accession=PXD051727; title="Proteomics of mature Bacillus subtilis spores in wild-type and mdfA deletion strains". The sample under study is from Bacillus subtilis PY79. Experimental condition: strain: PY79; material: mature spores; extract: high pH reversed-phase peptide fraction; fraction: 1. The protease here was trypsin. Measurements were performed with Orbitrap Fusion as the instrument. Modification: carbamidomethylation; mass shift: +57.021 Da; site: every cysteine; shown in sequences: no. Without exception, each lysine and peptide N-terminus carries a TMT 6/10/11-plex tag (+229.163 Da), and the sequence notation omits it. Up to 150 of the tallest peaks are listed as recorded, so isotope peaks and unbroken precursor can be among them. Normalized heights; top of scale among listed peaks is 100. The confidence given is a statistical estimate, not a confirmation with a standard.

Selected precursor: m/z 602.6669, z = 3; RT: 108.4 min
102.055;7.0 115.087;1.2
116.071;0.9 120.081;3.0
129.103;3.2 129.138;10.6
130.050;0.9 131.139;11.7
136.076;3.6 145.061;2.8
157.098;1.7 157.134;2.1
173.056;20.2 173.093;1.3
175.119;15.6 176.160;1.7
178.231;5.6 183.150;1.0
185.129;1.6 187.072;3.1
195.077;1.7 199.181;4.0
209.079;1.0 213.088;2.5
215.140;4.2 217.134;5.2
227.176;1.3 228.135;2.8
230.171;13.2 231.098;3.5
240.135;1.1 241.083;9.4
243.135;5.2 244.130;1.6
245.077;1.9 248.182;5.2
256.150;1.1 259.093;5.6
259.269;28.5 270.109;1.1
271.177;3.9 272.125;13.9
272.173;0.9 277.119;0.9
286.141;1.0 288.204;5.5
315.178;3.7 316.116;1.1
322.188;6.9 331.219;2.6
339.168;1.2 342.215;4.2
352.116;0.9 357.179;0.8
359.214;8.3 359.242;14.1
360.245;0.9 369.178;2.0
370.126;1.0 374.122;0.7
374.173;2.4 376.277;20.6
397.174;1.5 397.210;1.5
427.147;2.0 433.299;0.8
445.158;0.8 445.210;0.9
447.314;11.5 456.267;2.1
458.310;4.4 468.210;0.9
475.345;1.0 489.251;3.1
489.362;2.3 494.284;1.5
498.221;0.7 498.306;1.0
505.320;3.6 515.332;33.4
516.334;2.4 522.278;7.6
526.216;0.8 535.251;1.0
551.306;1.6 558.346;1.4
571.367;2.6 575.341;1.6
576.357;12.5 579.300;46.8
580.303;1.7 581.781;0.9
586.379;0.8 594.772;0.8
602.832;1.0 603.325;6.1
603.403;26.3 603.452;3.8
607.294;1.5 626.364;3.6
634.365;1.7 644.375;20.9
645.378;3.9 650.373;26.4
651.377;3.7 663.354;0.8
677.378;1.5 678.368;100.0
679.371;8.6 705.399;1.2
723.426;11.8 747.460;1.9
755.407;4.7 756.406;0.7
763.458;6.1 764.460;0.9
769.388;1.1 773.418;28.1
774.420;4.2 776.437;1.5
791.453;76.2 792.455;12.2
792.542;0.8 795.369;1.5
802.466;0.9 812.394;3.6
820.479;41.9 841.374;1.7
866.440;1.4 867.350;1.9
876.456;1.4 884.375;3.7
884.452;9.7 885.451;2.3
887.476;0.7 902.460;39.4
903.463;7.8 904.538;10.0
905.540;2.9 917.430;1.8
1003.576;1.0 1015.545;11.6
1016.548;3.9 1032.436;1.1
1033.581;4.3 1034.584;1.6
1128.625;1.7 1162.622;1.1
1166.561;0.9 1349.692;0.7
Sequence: EYGVLIEEEGVALR, probability 99%
Monoisotopic mass: 1804.9774 Da
Mass error: +0.8 ppm
Matched intensity: 67%
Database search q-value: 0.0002
Protein: Putative peroxiredoxin YkuU (ykuU, O34564)
Residues: 115-128
Observed mass: 1804.979 Da
Residues whose order the peaks leave open: none
Annotation: 175.119 (y1); 288.204 (y2); 359.242 (y3); 458.310 (y4); 515.332 (y5); 644.375 (y6); 773.418 (y7); 902.460 (y8); 1015.545 (y9); 1128.625 (y10); 359.214 (b1); 522.278 (b2); 579.300 (b3); 678.368 (b4); 791.453 (b5); 904.538 (b6); 1033.581 (b7); 1162.622 (b8); 271.177 (y2-NH3); 342.215 (y3-NH3); 498.306 (y5-NH3); 626.364 (y6-H2O); 755.407 (y7-H2O); 884.452 (y8-H2O); 331.219 (a1); 494.284 (a2); 551.306 (a3); 650.373 (a4); 763.458 (a5); 129.103 (internal-GV-CO); 157.098 (internal-GV); 157.134 (internal-AL-CO); 185.129 (internal-AL); 187.072 (internal-EG); 199.181 (internal-LI-CO); 215.140 (internal-IE-CO); 227.176 (internal-LI); 228.135 (internal-GVA); 231.098 (internal-EE-CO); 241.083 (internal-EE-H2O); 243.135 (internal-IE); 259.093 (internal-EE); 286.141 (internal-EGV); 316.116 (internal-EEG); 357.179 (internal-EGVA); 445.158 (internal-EEEG); 102.055 (immonium E); 136.076 (immonium Y); 230.171 (intact tag); 129.138 (reporter ion); 131.139 (reporter ion); 360.245 (y3 M+1); 516.334 (y5 M+1); 580.303 (b3 M+1); 645.378 (y6 M+1); 651.377 (a4 M+1); 679.371 (b4 M+1); 756.406 (y7-H2O M+1); 764.460 (a5 M+1); 774.420 (y7 M+1); 792.455 (b5 M+1); 885.451 (y8-H2O M+1); 903.463 (y8 M+1); 905.540 (b6 M+1); 1016.548 (y9 M+1); 1034.584 (b7 M+1)